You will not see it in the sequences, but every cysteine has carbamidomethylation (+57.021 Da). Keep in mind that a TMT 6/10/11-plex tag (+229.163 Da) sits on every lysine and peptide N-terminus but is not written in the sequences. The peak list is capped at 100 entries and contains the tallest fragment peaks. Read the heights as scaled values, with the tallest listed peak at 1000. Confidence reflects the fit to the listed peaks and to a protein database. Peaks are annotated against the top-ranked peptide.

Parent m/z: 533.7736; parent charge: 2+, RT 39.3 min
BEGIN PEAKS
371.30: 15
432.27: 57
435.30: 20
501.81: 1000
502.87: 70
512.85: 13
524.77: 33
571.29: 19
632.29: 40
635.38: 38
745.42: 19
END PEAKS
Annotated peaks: 432.27 is b_2; 435.30 is y_3; 524.77 is precursor-H2O²⁺; 632.29 is b_4; 635.38 is y_5; 745.42 is b_5
Interpretation: SDAEIM[+15.9949]R [very strong]
Modified residues: oxidation on M6; Bonds covered: 3 of 6; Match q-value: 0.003; Measured neutral mass: 1065.533 Da

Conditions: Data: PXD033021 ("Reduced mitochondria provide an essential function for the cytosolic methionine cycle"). organism=Paratrimastix pyriformis. Conditions of this sample: material: cells; tmt channels: differential centrifugation subcellular fractions (LOPIT). Digestion: trypsin. Fragmentation was carried out by CID, with Orbitrap Fusion as the instrument. The fragment scans are low resolution (about ±0.5 m/z).